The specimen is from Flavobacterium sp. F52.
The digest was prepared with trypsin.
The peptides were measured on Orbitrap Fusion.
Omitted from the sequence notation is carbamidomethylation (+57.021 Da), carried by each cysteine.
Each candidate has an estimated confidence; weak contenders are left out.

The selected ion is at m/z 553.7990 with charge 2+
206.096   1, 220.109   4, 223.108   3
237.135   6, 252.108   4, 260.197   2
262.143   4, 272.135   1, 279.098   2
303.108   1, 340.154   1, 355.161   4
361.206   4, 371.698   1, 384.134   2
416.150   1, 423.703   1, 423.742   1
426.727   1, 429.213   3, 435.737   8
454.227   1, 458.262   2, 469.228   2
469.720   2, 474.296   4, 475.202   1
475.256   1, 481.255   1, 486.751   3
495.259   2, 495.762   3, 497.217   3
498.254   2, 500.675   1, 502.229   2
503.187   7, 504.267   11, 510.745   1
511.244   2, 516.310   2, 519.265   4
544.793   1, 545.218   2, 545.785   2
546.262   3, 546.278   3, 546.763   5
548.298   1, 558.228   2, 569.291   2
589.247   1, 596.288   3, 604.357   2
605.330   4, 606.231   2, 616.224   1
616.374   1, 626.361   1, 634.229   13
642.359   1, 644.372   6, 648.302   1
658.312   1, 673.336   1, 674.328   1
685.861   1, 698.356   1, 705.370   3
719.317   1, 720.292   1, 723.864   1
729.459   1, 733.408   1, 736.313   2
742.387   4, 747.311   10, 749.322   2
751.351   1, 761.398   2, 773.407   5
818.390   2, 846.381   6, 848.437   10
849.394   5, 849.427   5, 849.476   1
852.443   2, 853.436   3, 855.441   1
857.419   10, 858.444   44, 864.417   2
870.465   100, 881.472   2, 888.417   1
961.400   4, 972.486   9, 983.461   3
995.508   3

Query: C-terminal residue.
R, arginine.

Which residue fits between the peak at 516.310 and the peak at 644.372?
gap=128.062; residue=glutamine (Q); residue mass=128.059

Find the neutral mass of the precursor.
Computed: 1105.583 Da. Method: (m/z − 1.00728) × 2.

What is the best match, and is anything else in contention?
VHPEQLIDR
ID confidence: very high

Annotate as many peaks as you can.
y4 = 516.310; y5 +Q = 644.372; y6 +E = 773.407; y7 +P = 870.465; y7++ = 435.737; y8++ +H = 504.267; b2 +VH = 237.135; y2-H2O = 272.135; y5-H2O = 626.361; y7-NH3 = 853.436; y7-H2O++ = 426.727; y8-H2O++ = 495.259; parent-H2O++ = 544.793; internal-PEQ = 355.161
Likely also present: SYDHMLVDK/2 at m/z 554.26, with y3 = 361.206; b4 = 503.187; y5 = 605.330; b5 = 634.229; y6 = 742.387; b6 = 747.311; b7 = 846.381; y7 = 857.419